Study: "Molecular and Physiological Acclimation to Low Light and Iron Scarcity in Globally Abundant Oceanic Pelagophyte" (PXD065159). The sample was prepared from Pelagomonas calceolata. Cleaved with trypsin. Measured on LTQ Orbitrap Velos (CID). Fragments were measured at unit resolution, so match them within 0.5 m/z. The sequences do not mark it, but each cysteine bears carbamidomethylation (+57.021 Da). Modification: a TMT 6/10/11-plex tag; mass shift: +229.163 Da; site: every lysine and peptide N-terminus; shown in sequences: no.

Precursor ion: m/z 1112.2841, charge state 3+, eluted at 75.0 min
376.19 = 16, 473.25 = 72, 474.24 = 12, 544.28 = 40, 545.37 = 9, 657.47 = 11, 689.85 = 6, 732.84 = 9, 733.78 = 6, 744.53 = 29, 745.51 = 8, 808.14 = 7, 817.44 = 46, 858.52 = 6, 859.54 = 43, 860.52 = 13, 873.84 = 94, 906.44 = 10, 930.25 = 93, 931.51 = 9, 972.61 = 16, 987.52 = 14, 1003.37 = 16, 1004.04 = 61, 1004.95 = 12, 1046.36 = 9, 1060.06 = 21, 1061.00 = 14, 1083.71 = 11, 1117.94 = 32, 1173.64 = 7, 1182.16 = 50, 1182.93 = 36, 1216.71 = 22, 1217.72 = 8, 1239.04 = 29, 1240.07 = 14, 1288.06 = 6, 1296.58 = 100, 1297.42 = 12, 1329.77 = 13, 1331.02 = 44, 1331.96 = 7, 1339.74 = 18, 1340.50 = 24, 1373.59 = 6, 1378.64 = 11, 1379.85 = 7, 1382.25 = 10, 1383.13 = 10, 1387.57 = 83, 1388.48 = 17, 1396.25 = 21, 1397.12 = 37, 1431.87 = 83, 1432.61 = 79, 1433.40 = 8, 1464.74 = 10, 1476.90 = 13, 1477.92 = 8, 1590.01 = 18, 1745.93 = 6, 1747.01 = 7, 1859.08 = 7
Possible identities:
  AFEEAEKNSPAIIFIDEIDSIAPK 0.99
Chemical formula: C144[13C]12H247N30[15N]3O46 | Theoretical neutral mass: 3333.8317 Da | Error: -0.4 ppm | Intensity explained: 67% | Species: Pelagomonas calceolata | Stretches of unproven order: A1-E6, K7-N8, P10-I12
Peak annotations: 376.19 y1, 473.25 y2, 544.28 y3, 657.47 y4, 744.53 y5, 859.54 y6, 972.61 y7, 1216.71 y9, 1329.77 y10, 1476.90 y11, 1590.01 y12, 906.44 b6, 689.85 b8++, 1464.74 b9, 732.84 b9++, 1745.93 b12, 873.84 b12++, 1859.08 b13, 930.25 b13++, 1004.04 b14++, 1060.06 b15++, 1117.94 b16++, 1182.16 b17++, 1239.04 b18++, 1296.58 b19++, 1339.74 b20++, 1396.25 b21++, 1431.87 b22++, 1083.71 y8-H2O, 1331.02 b20-H2O++, 474.24 y2 13C, 545.37 y3 13C, 745.51 y5 13C, 860.52 y6 13C, 1217.72 y9 13C, 1477.92 y11 13C, 1747.01 b12 13C